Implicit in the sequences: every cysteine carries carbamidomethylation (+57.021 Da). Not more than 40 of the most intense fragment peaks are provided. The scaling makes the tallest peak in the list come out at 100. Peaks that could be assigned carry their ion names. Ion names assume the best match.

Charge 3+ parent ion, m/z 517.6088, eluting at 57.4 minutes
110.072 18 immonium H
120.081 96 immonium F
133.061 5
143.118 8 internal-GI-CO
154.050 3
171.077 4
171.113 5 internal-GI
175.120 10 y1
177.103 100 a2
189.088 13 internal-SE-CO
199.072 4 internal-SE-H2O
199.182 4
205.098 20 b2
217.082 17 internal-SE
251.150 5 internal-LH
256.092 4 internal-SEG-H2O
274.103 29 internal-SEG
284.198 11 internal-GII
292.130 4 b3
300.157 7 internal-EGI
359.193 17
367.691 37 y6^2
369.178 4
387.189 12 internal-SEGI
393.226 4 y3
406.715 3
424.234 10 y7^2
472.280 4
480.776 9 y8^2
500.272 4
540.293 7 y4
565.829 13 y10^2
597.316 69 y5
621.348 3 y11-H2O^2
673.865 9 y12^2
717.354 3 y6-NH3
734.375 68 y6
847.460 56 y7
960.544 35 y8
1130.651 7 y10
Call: GFSEGIILHGFFAR (confidence 0.99)
Elemental formula: C74H107N19O18; Monoisotopic mass: 1549.8041 Da; Share of listed intensity explained: 93%; Cleavages seen: 10 of 13; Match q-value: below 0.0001; Protein: N-acetyltransferase domain-containing protein (FUG_LOCUS289744, A0A2H3FUM6); Residues: 209-222; Species: Gibberella zeae; Observed mass: 1549.805 Da

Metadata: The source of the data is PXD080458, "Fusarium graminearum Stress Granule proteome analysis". The specimen is from Fusarium graminearum. Experimental condition: extract: stress granule-enriched fraction. The enzyme used for digestion was trypsin. Acquired on Q Exactive.